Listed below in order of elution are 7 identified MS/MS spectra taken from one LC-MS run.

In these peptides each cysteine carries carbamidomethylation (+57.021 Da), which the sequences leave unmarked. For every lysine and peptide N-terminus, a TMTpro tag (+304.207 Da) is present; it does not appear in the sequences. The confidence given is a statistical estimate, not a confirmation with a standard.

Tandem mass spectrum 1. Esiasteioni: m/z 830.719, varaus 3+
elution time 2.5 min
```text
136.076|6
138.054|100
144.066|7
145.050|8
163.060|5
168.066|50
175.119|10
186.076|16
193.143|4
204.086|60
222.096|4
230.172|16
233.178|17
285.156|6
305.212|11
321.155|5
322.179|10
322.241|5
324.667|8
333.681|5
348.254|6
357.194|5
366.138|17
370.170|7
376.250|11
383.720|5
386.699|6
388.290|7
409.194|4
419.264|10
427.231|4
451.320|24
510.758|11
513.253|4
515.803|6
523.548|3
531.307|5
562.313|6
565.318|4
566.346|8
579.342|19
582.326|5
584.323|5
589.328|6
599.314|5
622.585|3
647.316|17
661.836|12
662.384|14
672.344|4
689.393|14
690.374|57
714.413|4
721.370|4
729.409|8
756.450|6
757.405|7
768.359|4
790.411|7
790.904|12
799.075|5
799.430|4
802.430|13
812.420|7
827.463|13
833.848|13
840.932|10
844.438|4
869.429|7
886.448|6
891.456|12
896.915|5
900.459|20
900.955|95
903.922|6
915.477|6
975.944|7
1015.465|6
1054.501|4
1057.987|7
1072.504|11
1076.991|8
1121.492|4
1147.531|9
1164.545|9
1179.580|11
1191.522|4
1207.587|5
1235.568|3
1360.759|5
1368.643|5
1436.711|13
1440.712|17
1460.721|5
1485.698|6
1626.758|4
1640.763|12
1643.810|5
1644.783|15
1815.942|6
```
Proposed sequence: N[+892.3172]YTADYDK [strong]
Mods: an N-glycan of composition HexNAc2Hex3 on N1
Intensity explained: 42%
Fragment ions:
| m/z | ion |
|---|---|
| 451.320 | y1 +K |
| 566.346 | y2 +D |
| 729.409 | y3 +Y |
| 844.438 | y4 +D |
| 915.477 | y5 +A |
| 1179.580 | y7 +YT |
| 419.264 | b1 +N |
| 582.326 | b2 +Y |
| 869.429 | b5 +TAD |
| 1147.531 | b7 +YD |
| 1015.465 | b6-NH3 |
| 138.054 | HexNAc fragment |
| 144.066 | HexNAc fragment |
| 168.066 | HexNAc-2H2O |
| 186.076 | HexNAc-H2O |
| 204.086 | HexNAc |
| 366.138 | HexHexNAc |
| 799.430 | Y0 2+ |
| 900.955 | Y1 2+ |
| 1164.545 | Y4 2+ |
| 136.076 | imm Y |
| 305.212 | intact tag |

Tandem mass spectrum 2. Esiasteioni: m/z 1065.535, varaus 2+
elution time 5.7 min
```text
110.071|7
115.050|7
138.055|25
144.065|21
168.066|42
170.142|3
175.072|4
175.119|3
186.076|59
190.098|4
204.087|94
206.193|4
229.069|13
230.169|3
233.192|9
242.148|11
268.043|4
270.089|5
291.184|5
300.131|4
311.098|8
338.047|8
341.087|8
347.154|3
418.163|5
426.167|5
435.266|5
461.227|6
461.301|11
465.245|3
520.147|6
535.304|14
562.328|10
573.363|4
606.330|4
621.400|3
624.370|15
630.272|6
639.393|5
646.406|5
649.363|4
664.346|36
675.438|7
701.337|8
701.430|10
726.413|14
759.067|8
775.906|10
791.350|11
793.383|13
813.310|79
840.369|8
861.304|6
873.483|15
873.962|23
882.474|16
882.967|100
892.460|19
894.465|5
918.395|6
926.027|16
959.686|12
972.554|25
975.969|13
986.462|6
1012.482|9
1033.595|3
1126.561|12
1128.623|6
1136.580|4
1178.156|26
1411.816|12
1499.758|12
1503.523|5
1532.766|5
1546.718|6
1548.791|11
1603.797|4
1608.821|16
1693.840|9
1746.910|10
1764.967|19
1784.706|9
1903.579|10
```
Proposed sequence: TEEEVFSGMK with O-linked sugar of composition HexNAc1Hex1 (+365.132 Da) (unlocalised) [strong]
Fragment ions:
| m/z | ion |
|---|---|
| 726.413 | y4 |
| 873.483 | y5 +F |
| 972.554 | y6 +V |
| 535.304 | b2 +TE |
| 664.346 | b3 +E |
| 793.383 | b4 +E |
| 892.460 | b5 +V |
| 1126.561 | b7 +FS |
| 138.055 | HexNAc fragment |
| 144.065 | HexNAc fragment |
| 168.066 | HexNAc-2H2O |
| 186.076 | HexNAc-H2O |
| 204.087 | HexNAc |
| 882.967 | Y0 2+ |

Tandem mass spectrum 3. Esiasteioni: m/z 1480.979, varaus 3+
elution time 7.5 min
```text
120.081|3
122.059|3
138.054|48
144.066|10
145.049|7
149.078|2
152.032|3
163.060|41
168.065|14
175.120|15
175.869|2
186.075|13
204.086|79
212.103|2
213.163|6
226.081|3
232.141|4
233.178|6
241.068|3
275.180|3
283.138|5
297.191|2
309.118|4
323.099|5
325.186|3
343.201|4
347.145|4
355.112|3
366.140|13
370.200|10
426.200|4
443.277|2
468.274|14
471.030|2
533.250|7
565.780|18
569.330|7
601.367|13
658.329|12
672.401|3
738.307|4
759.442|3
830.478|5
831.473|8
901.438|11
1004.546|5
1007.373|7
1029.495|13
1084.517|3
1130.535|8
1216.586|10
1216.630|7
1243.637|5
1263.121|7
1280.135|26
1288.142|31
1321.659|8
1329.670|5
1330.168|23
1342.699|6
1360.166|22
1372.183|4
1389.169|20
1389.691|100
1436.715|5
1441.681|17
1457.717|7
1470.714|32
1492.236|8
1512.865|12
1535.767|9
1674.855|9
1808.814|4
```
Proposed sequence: YTCTAQTIVDN[+1864.6342]SSASADLVVR selected as M+1 [strong]
Mods: an N-glycan of composition HexNAc2Hex9 on N11
Intensity explained: 54%
Taxon: Homo sapiens
Fragment ions:
| m/z | ion |
|---|---|
| 175.120 | y1 +R |
| 601.367 | y5 |
| 672.401 | y6 +A |
| 759.442 | y7 +S |
| 830.478 | y8 +A |
| 1004.546 | y10 +SS |
| 1674.855 | y16 |
| 468.274 | b1 +Y |
| 569.330 | b2 +T |
| 901.438 | b5 +CTA |
| 1029.495 | b6 +Q |
| 1130.535 | b7 +T |
| 1243.637 | b8 +I |
| 1342.699 | b9 +V |
| 1457.717 | b10 +D |
| 1216.586 | y12-NH3 |
| 658.329 | y13-NH3 2+ |
| 138.054 | HexNAc fragment |
| 144.066 | HexNAc fragment |
| 168.065 | HexNAc-2H2O |
| 186.075 | HexNAc-H2O |
| 204.086 | HexNAc |
| 366.140 | HexHexNAc |
| 1288.142 | Y0 2+ |
| 1389.691 | Y1 2+ |
| 831.473 | y8 isotope |

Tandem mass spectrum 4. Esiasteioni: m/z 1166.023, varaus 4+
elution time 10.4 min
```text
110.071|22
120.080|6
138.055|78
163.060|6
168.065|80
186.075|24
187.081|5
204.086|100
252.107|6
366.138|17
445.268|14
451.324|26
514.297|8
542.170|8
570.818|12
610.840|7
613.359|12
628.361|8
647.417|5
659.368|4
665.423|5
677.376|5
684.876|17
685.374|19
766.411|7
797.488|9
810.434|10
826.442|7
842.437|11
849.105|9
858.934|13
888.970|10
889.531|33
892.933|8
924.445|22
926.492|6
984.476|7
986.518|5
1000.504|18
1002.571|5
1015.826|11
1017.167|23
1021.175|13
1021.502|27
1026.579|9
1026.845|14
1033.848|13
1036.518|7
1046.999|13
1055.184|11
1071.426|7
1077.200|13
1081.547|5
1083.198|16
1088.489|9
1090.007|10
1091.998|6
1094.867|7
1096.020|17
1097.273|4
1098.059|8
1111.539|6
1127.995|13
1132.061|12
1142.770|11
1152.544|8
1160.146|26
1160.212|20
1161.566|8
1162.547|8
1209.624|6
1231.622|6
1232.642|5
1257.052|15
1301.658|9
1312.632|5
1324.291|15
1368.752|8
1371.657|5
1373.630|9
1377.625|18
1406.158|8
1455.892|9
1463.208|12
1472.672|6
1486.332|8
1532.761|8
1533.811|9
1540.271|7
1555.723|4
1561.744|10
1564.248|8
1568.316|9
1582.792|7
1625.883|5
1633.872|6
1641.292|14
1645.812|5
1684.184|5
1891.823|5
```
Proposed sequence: DGSIVIHNLDYSDN[+1581.5551]GTFTCDVK selected as M+1 [strong]
Mods: an N-glycan of composition HexNAc3Hex6 on N14
Intensity explained: 46%
Taxon: Homo sapiens
Fragment ions:
| m/z | ion |
|---|---|
| 451.324 | y1 +K |
| 665.423 | y3 +DV |
| 926.492 | y5 +TC |
| 1231.622 | y8 +GTF |
| 1301.658 | y20 2+ |
| 677.376 | b4 |
| 889.531 | b6 +VI |
| 1026.579 | b7 +H |
| 570.818 | b8 2+ +N |
| 1368.752 | b10 +LD |
| 684.876 | b10 2+ |
| 766.411 | b11 2+ +Y |
| 924.445 | b14 2+ +SDN |
| 647.417 | y3-H2O |
| 659.368 | b4-H2O |
| 858.934 | b13-NH3 2+ |
| 138.055 | HexNAc fragment |
| 168.065 | HexNAc-2H2O |
| 186.075 | HexNAc-H2O |
| 204.086 | HexNAc |
| 366.138 | HexHexNAc |
| 1026.845 | Y0 3+ |
| 1324.291 | Y5 3+ |
| 1641.292 | Y1 2+ |
| 252.107 | HN internal |
| 110.071 | imm H |
| 120.080 | imm F |
| 685.374 | b10 2+ isotope |

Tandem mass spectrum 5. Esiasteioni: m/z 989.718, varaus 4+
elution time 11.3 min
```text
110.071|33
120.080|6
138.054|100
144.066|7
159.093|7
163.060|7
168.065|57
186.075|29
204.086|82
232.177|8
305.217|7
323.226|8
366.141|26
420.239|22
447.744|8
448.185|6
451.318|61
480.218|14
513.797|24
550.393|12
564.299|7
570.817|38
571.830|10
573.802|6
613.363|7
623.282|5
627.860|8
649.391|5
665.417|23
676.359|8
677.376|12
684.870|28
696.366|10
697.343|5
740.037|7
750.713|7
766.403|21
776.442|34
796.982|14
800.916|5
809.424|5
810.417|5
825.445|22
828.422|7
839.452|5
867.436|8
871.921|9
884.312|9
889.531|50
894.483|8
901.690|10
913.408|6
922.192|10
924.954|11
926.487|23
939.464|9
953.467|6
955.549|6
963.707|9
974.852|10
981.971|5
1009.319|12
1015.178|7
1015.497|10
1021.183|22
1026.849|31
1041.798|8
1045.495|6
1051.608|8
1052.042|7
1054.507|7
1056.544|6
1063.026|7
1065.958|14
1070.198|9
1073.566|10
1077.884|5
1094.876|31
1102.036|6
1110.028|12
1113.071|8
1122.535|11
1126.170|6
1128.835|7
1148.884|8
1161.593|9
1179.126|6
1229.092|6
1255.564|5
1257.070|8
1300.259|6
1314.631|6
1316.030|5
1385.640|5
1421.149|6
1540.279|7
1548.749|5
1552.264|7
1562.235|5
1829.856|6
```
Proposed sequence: DGSIVIHNLDYSDN[+876.3223]GTFTCDVK selected as M+1 [strong]
Mods: an N-glycan of composition HexNAc2Hex2Fuc1 on N14
Intensity explained: 60%
Taxon: Homo sapiens
Fragment ions:
| m/z | ion |
|---|---|
| 451.318 | y1 +K |
| 550.393 | y2 +V |
| 665.417 | y3 +D |
| 825.445 | y4 +C |
| 926.487 | y5 +T |
| 1073.566 | y6 +F |
| 913.408 | y13 2+ |
| 420.239 | b1 +D |
| 564.299 | b3 +GS |
| 677.376 | b4 +I |
| 776.442 | b5 +V |
| 889.531 | b6 +I |
| 513.797 | b7 2+ +H |
| 570.817 | b8 2+ +N |
| 684.870 | b10 2+ +LD |
| 766.403 | b11 2+ +Y |
| 867.436 | b13 2+ +SD |
| 1314.631 | b21 2+ |
| 1056.544 | y6-NH3 |
| 676.359 | b10-NH3 2+ |
| 800.916 | b12-H2O 2+ |
| 138.054 | HexNAc fragment |
| 144.066 | HexNAc fragment |
| 168.065 | HexNAc-2H2O |
| 186.075 | HexNAc-H2O |
| 204.086 | HexNAc |
| 366.141 | HexHexNAc |
| 871.921 | Y2 4+ |
| 1026.849 | Y0 3+ |
| 480.218 | HNLD internal |
| 110.071 | imm H |
| 120.080 | imm F |

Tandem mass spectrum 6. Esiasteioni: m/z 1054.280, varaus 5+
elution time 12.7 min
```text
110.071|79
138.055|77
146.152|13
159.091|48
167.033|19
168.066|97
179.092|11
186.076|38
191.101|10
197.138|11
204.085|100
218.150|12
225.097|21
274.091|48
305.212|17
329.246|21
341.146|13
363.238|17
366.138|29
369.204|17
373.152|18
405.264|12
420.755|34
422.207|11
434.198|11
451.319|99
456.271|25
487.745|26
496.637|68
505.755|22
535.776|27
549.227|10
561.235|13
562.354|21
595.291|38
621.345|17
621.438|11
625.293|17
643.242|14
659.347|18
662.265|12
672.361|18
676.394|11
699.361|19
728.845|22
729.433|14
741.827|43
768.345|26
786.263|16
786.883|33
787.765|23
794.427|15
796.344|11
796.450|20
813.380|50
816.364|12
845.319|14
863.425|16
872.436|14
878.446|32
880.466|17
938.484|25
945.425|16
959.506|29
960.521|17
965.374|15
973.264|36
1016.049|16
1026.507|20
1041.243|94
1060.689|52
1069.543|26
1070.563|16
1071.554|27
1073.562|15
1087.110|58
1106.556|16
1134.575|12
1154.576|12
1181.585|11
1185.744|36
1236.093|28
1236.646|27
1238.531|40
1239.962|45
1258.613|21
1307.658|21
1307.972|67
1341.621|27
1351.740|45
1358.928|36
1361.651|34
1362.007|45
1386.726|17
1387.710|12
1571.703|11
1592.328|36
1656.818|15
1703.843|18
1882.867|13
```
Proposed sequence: SLGNVNFTVSAEALESQELCGTEVPSVPEHGR plus an N-glycan near 1550 Da; its composition is open [strong]
Fragment ions:
| m/z | ion |
|---|---|
| 369.204 | y3 +HGR |
| 595.291 | y5 +PE |
| 878.446 | y8 +PSV |
| 1106.556 | y10 +EV |
| 422.207 | y12 3+ +GT |
| 1341.621 | y25 2+ |
| 562.354 | b3 +SLG |
| 676.394 | b4 +N |
| 959.506 | y9-H2O |
| 138.055 | HexNAc fragment |
| 168.066 | HexNAc-2H2O |
| 186.076 | HexNAc-H2O |
| 204.085 | HexNAc |
| 366.138 | HexHexNAc |
| 1239.962 | Y0 3+ |
| 1307.658 | Y1 3+ |
| 110.071 | imm H |
| 305.212 | intact tag |

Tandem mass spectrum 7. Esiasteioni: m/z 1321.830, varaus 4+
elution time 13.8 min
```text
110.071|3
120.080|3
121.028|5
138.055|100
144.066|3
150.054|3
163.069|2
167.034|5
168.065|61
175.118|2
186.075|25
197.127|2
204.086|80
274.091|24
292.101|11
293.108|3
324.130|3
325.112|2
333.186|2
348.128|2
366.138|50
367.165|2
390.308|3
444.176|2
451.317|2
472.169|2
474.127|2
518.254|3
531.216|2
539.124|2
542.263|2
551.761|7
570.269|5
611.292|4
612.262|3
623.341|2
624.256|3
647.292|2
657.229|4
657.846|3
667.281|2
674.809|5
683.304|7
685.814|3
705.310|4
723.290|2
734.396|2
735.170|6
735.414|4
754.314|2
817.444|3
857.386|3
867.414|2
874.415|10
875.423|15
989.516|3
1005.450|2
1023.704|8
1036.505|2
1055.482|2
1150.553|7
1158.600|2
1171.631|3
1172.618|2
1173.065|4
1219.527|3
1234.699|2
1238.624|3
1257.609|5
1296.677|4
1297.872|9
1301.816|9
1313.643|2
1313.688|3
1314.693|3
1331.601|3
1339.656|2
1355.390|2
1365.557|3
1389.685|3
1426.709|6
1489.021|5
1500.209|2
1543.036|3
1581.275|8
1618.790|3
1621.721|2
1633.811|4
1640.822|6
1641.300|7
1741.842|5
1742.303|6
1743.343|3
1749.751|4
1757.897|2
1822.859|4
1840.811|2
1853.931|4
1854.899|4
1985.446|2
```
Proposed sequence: NISDGFDGIPDNVDAALALPAHSYSGR plus an N-glycan near 2206 Da; its composition is open, taking the precursor as the M+2 isotope peak [strong]
Fragment ions:
| m/z | ion |
|---|---|
| 175.118 | y1 +R |
| 874.415 | y8 |
| 1171.631 | y11 +LAL |
| 1313.688 | y13 +AA |
| 1853.931 | y18 |
| 734.396 | b4 |
| 857.386 | y8-NH3 |
| 1296.677 | y13-NH3 |
| 1036.505 | b7-NH3 |
| 138.055 | HexNAc fragment |
| 144.066 | HexNAc fragment |
| 168.065 | HexNAc-2H2O |
| 186.075 | HexNAc-H2O |
| 204.086 | HexNAc |
| 274.091 | NeuAc-H2O |
| 292.101 | NeuAc |
| 366.138 | HexHexNAc |
| 657.229 | HexHexNAcNeuAc |
| 1741.842 | Y2 2+ |
| 1822.859 | Y3 2+ |
| 612.262 | PDNVDA internal |
| 110.071 | imm H |
| 120.080 | imm F |
| 1314.693 | y13 isotope |

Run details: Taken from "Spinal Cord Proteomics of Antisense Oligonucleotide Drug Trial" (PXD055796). Derived from Homo sapiens. Conditions of this sample: run type: fraction series; material: spinal cord tissue; extract: high-pH reversed-phase peptide fraction; fraction: 58. Cleaved with trypsin. Spectra from Orbitrap Astral, fragmentation method HCD.